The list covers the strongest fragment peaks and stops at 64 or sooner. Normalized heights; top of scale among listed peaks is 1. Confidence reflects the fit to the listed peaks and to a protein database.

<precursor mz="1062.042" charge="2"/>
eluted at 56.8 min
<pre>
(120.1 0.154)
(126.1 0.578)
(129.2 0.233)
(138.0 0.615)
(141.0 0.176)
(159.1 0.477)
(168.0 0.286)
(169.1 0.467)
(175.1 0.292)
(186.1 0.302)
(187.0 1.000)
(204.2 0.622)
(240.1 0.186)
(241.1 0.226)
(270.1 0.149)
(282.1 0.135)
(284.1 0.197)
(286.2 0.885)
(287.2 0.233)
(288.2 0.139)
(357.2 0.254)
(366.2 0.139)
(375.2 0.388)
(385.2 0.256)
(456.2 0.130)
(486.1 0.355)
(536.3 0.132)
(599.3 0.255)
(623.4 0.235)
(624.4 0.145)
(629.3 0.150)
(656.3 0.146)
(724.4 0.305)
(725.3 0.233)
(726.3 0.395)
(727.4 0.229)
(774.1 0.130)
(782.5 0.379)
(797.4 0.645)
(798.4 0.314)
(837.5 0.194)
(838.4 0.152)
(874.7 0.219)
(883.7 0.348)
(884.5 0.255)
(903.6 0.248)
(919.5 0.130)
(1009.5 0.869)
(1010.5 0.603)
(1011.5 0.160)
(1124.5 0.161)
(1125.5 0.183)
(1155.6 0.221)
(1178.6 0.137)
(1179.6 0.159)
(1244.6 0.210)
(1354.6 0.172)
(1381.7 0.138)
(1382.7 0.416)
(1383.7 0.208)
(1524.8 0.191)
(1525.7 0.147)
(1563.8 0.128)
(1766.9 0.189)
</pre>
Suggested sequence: TSPAIESTPEGTPQ[+0.9840]PAGGRLR - 0.70
Neutral mass: 2122.069 Da
Peak annotations:
<pre>
(120.1 0.154) none
(126.1 0.578) none
(129.2 0.233) none
(138.0 0.615) none
(141.0 0.176) none
(159.1 0.477) none
(168.0 0.286) none
(169.1 0.467) none
(175.1 0.292) y1
(186.1 0.302) none
(187.0 1.000) none
(204.2 0.622) none
(240.1 0.186) none
(241.1 0.226) none
(270.1 0.149) y2-H2O
(282.1 0.135) none
(284.1 0.197) none
(286.2 0.885) b3
(287.2 0.233) none
(288.2 0.139) y2
(357.2 0.254) b4
(366.2 0.139) none
(375.2 0.388) none
(385.2 0.256) none
(456.2 0.130) none
(486.1 0.355) none
(536.3 0.132) none
(599.3 0.255) b6
(623.4 0.235) none
(624.4 0.145) none
(629.3 0.150) y6
(656.3 0.146) none
(724.4 0.305) none
(725.3 0.233) none
(726.3 0.395) y7
(727.4 0.229) y7 isotope
(774.1 0.130) none
(782.5 0.379) none
(797.4 0.645) none
(798.4 0.314) none
(837.5 0.194) y8-H2O
(838.4 0.152) none
(874.7 0.219) none
(883.7 0.348) none
(884.5 0.255) b9
(903.6 0.248) none
(919.5 0.130) y18++
(1009.5 0.869) none
(1010.5 0.603) none
(1011.5 0.160) none
(1124.5 0.161) none
(1125.5 0.183) none
(1155.6 0.221) none
(1178.6 0.137) none
(1179.6 0.159) none
(1244.6 0.210) none
(1354.6 0.172) none
(1381.7 0.138) none
(1382.7 0.416) none
(1383.7 0.208) none
(1524.8 0.191) y15
(1525.7 0.147) y15 isotope
(1563.8 0.128) none
(1766.9 0.189) y17
</pre>

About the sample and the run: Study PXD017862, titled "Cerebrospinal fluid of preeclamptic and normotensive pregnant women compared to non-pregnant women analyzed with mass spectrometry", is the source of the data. The sample analysed here came from Homo sapiens. Sample conditions: material: cerebrospinal fluid; clinical group: non-pregnant. Digest: trypsin. Spectra were recorded on Orbitrap Fusion Lumos using HCD fragmentation. The fragment scans are low resolution (about ±0.5 m/z).